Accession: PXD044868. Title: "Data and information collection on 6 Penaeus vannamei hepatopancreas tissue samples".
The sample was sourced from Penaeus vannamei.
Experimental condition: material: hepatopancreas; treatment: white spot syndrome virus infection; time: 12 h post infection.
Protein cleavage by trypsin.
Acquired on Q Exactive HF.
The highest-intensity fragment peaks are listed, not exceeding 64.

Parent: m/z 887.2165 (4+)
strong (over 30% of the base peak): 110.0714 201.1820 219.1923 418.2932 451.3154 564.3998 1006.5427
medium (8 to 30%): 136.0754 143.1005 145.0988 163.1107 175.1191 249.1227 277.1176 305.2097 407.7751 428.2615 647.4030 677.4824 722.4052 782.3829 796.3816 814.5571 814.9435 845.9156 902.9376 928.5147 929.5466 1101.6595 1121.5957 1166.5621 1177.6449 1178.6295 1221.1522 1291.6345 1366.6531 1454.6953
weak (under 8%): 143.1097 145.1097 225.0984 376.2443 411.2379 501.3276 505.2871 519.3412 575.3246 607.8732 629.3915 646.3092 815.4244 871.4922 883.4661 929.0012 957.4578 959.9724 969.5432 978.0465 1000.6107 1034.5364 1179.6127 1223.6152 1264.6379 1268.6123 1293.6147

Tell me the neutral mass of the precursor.
3544.837 Da, where the mass equals 4 times (m/z − 1.00728).

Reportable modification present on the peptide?
Yes, it has an iTRAQ 8-plex tag on K27.

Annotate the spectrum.
110.0714 [H immonium], 136.0754 [Y immonium], 249.1227 [a2], 277.1176 [b2], 407.7751 [y4++], 451.3154 [y1], 564.3998 [y2], 607.8732 [y8++], 646.3092 [b10++], 677.4824 [y3], 722.4052 [y10++], 796.3816 [b12++], 814.5571 [y4], 814.9435 [y12++], 845.9156 [b13++], 871.4922 [y13++], 902.9376 [b14++], 928.5147 [y14++], 969.5432 [y15-NH3++], 978.0465 [y15++], 1000.6107 [y6], 1006.5427 [a8], 1034.5364 [b8], 1101.6595 [y7], 1166.5621 [b19++], 1291.6345 [b10], 1366.6531 [b23++], 1454.6953 [b11]

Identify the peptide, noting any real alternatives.
FEPIRDYLQEYHVNLGQNDITADHIIK[+304.2054]
ID confidence: very high
Alternative assignments: none found

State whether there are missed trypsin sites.
1, located after R5.

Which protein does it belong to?
Beta-1,3-glucan binding protein (C7M84_011250, A0A423T1V1), residues 845 to 871.

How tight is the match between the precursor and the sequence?
Taking 887.2137 as the calculated m/z, the error equals +3.1 ppm.

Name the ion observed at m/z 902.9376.
The ion b14++ accounts for m/z 902.9376: the first 14 residues (FEPIRDYLQEYHVN), charge 2+.